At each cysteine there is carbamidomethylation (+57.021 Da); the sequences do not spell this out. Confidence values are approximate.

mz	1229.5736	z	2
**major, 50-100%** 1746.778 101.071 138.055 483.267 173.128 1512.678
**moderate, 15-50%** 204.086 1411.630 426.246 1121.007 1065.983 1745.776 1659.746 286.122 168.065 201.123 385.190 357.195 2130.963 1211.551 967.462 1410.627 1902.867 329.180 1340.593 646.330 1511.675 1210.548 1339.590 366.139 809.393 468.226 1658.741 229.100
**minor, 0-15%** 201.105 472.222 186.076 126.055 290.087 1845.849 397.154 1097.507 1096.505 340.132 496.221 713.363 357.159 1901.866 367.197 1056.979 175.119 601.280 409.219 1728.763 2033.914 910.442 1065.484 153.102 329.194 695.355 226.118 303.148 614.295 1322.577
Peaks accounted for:
| m/z | ion |
|---|---|
| 175.12 | y1 |
| 329.19 | y3 |
| 426.25 | y4 |
| 483.27 | y5 |
| 646.33 | y6 |
| 809.39 | y7 |
| 910.44 | y8 |
| 967.46 | y9 |
| 1096.51 | y10 |
| 1210.55 | y11 |
| 1339.59 | y12 |
| 1410.63 | y13 |
| 1511.68 | y14 |
| 1658.74 | y15 |
| 1745.78 | y16 |
| 1901.87 | y18 |
| 1065.48 | y20^2 |
| 201.12 | b2 |
| 329.18 | b3 |
| 614.30 | b6 |
| 713.36 | b7 |
| 409.22 | y4-17 |
| 1728.76 | y16-17 |
| 1056.98 | y20-17^2 |
| 1121.01 | y21-17^2 |
| 695.36 | b7-18 |
| 173.13 | a2 |
| 286.12 | PMG internal |
| 357.16 | QPM internal |
| 385.19 | PMGV internal |
| 472.22 | PMGVS internal |
| 101.07 | immonium Q |
| 1097.51 | y10 iso1 |
| 1211.55 | y11 iso1 |
| 1340.59 | y12 iso1 |
| 1411.63 | y13 iso1 |
Match: SIQPMGVSFTAENEGTYYGPPGR (99%)
Formula: C108H160N28O36S
Mass error: +2.3 ppm
Intensity explained: 57%
Measured neutral mass: 2457.133 Da
Termini: one end was not made by the enzyme
Residues whose order the peaks leave open: S1-I2, P4-M5, P21-G22

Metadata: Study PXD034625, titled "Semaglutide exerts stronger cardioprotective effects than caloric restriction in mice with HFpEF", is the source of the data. Sample origin: Mus musculus. Experimental condition: material: blood plasma. Protease: trypsin. Fragmentation: HCD.